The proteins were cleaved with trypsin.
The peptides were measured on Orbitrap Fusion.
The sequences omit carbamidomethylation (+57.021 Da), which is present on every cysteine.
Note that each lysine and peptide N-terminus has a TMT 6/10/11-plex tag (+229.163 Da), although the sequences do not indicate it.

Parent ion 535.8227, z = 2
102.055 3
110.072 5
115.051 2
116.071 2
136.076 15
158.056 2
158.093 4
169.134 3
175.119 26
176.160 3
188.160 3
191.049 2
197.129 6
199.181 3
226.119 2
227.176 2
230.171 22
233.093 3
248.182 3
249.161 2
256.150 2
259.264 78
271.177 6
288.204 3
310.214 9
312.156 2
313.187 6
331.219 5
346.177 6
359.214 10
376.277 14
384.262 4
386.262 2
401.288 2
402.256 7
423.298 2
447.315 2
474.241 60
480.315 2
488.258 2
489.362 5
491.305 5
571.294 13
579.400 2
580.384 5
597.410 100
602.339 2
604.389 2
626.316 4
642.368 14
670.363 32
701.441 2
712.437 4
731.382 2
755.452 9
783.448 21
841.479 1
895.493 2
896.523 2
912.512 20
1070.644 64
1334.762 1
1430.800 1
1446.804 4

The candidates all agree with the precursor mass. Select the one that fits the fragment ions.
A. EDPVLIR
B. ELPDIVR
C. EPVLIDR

The answer is A, EDPVLIR.

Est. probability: 0.99
Annotation: y5 (597.410), p (1070.644), b2 (474.241), b4 (670.363), y1 (175.119), whole tag (230.171), b5 (783.448), a4 (642.368), b3 (571.294), b1 (359.214), PVL internal (310.214), a5 (755.452), PV internal (197.129), y2-NH3 (271.177), y5-NH3 (580.384), a1 (331.219), y3-NH3 (384.262), y1-NH3 (158.093), y6 (712.437), LI-CO internal (199.181), y2 (288.204), PV-CO internal (169.134), imm(E) (102.055), LI internal (227.176), b6 (896.523), PVLI internal (423.298), y3 (401.288), DPV internal (312.156)